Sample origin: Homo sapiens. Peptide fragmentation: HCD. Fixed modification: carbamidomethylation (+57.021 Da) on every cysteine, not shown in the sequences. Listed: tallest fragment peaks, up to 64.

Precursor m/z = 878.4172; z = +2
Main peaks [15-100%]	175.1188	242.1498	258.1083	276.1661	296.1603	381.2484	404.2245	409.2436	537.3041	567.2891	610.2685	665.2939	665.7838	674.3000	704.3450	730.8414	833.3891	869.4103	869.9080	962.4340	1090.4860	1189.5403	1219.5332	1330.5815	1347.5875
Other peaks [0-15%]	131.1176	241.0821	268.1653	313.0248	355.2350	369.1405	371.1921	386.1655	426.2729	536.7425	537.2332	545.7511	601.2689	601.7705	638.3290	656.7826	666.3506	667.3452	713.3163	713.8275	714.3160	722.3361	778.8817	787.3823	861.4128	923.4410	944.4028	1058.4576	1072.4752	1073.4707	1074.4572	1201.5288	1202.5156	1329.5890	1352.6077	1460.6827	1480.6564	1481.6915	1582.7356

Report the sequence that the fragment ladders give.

The precursor ion at m/z 878.4172 carries charge 2+, so its neutral mass is 1754.820 Da.

y series, C-terminal end first, starting from the mass of water plus a proton (19.018):
y1 175.1188: +156.1010 = R
y2 276.1661: +101.0473 = T
y3 404.2245: +128.0584 = Q
y4 567.2891: +163.0646 = Y
y5 704.3450: +137.0559 = H
y6 833.3891: +129.0441 = E
y7 962.4340: +129.0449 = E
y8 1090.4860: +128.0520 = Q
y9 1219.5332: +129.0472 = E
y10 1347.5875: +128.0543 = Q
y11 1460.6827: +113.0952 = L/I
Last y ion to MH+: 295.14 = a stretch of undetermined residues

b series from the N-terminal end, starting value H+ (1.007):
b 296.1603: +295.1530 = a stretch of undetermined residues
b 409.2436: +113.0833 = L/I
b 537.3041: +128.0605 = Q
b 666.3506: +129.0465 = E
b 923.4410: +257.0904 = a gap that could be C(+57.02) + P, or E + Q
b 1189.5403: +266.0993 = a gap that could be E + H
b 1352.6077: +163.0674 = Y
b 1480.6564: +128.0487 = Q
Mass difference, last b ion to MH+ minus H2O: 257.16 = a gap that could be R + T

Reading, N- to C-terminus: (295.1530 Da)LQEQEEHYQTR (unresolved stretches are given as masses). L is written for L/I.

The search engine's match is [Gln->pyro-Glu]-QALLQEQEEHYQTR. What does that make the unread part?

295.1530 Da is [Gln->pyro-Glu]-QAL, whose residues add up to 295.153.
Peptide mass: 1754.822 Da (calculated).

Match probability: 99%
Peak assignments: 175.1188 y1; 242.1498 int(LQ); 258.1083 int(QE); 268.1653 a3; 276.1661 y2; 296.1603 b3; 355.2350 int(LLQ); 371.1921 int(LQE); 381.2484 a4; 386.1655 int(QEQ); 404.2245 y3; 409.2436 b4; 426.2729 int(ALLQ); 536.7425 y8-H2O^2; 537.2332 y8-NH3^2; 537.3041 b5; 545.7511 y8^2; 567.2891 y4; 601.2689 y9-H2O^2; 601.7705 y9-H2O^2+i; 610.2685 y9^2; 665.2939 y10-H2O^2; 665.7838 y10-NH3^2; 666.3506 b6; 674.3000 y10^2; 704.3450 y5; 722.3361 y11-NH3^2; 730.8414 y11^2; 787.3823 y12^2; 833.3891 y6; 869.4103 prec-H2O^2; 869.9080 prec-NH3^2; 923.4410 b8; 962.4340 y7; 1072.4752 y8-H2O; 1073.4707 y8-NH3; 1090.4860 y8; 1189.5403 b10; 1201.5288 y9-H2O; 1202.5156 y9-NH3; 1219.5332 y9; 1329.5890 y10-H2O; 1347.5875 y10; 1352.6077 b11; 1460.6827 y11; 1480.6564 b12